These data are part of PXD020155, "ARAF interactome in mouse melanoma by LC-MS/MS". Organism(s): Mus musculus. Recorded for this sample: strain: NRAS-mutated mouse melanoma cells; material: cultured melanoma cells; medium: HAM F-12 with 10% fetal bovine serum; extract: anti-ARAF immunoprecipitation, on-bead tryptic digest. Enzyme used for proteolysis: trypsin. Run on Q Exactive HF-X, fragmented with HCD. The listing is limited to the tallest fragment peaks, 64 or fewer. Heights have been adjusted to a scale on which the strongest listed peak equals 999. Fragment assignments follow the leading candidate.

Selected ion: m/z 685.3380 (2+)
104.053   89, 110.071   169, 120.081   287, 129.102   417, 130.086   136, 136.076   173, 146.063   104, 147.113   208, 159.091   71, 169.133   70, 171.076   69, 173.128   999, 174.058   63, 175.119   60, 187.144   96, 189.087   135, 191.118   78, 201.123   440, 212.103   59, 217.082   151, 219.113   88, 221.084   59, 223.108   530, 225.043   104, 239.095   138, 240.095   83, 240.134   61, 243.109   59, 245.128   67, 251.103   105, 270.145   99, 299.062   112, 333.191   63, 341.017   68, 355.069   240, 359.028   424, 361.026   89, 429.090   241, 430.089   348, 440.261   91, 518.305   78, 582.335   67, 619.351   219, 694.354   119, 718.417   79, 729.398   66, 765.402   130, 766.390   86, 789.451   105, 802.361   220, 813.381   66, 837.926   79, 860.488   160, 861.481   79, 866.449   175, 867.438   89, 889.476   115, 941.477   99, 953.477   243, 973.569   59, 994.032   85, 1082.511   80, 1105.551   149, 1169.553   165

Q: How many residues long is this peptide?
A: Its length is 12 residues.

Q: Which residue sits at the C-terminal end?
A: K, that is, lysine.

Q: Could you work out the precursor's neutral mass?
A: 1368.661 Da, which is the difference m/z − 1.00728 multiplied by 2.

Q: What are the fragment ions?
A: 147.113 is y1 +K, 333.191 is y2 +W, 694.354 is y5 +TM[Oxidation]L, 765.402 is y6 +A, 866.449 is y7 +T, 953.477 is y8 +S, 1082.511 is y9 +E, 1169.553 is y10 +S, 201.123 is b2 +SL, 129.102 is y1-H2O, 130.086 is y1-NH3, 889.476 is y8-CH4SO, 1105.551 is y10-CH4SO, 270.145 is b3-H2O, 173.128 is a2, 104.053 is imm(M), 159.091 is imm(W)

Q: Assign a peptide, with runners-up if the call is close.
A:
1. SLSESTATM[Oxidation]LWK [0.99]

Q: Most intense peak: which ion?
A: You are looking at a2 at m/z 173.128, which corresponds to the first 2 residues (SL), charge 1+, minus CO.

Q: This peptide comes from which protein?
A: Selenocysteine insertion sequence-binding protein 2-like (Secisbp2l, Q6A098), residues 231 to 242.